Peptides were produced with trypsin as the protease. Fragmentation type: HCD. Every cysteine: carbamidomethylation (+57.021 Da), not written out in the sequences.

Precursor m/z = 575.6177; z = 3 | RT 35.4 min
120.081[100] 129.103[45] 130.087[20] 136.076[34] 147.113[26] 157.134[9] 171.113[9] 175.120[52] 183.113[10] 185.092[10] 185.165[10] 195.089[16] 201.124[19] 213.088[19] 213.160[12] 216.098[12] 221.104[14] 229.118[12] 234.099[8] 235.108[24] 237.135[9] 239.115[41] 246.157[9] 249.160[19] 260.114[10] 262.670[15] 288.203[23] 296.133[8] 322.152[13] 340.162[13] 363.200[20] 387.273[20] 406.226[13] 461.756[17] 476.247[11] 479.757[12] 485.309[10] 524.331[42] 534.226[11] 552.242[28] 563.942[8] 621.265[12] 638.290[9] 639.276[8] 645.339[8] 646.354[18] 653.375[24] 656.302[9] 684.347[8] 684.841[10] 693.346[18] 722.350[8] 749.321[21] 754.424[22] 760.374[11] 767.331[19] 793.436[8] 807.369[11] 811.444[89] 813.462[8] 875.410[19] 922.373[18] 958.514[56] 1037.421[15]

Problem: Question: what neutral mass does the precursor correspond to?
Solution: That works out to 1723.831 Da: (m/z − 1.00728) × 3.

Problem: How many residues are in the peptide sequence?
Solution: 15 residues long.

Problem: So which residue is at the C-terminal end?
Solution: R = arginine.

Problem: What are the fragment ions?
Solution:
ion	m/z
y1 +R	175.120
y2 +L	288.203
y3 +V	387.273
y4 +H	524.331
y4^2+	262.670
y5 +E	653.375
y6 +T	754.424
y7 +G	811.444
y7^2+	406.226
y8 +F	958.514
y8^2+	479.757
y12^2+	693.346
b2 +HT	239.115
b3 +T	340.162
b5 +PD	552.242
b6 +S	639.276
b7 +Q	767.331
y7-H2O	793.436
y12-H2O^2+	684.347
b2-H2O	221.104
b3-H2O	322.152
b6-H2O	621.265
b7-H2O	749.321
internal PD-CO	185.092
internal VL-CO	185.165
internal PD	213.088
internal VL	213.160
internal SQ	216.098
internal HV	237.135
immonium F	120.081

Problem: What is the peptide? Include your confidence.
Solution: HTTPDSQFGTEHVLR
Est. probability: 99%
Alternatives: nothing close

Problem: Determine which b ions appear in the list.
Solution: b2, b3, b5, b6 and b7.

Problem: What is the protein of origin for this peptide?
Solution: Extended synaptotagmin-1 (ESYT1, Q9BSJ8), residues 636 to 650.

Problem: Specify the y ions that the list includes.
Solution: y1, y2, y3, y4, y5, y6, y7, y8 and y12.

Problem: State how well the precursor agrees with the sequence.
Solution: +2.0 ppm, based on a calculated m/z of 575.6165.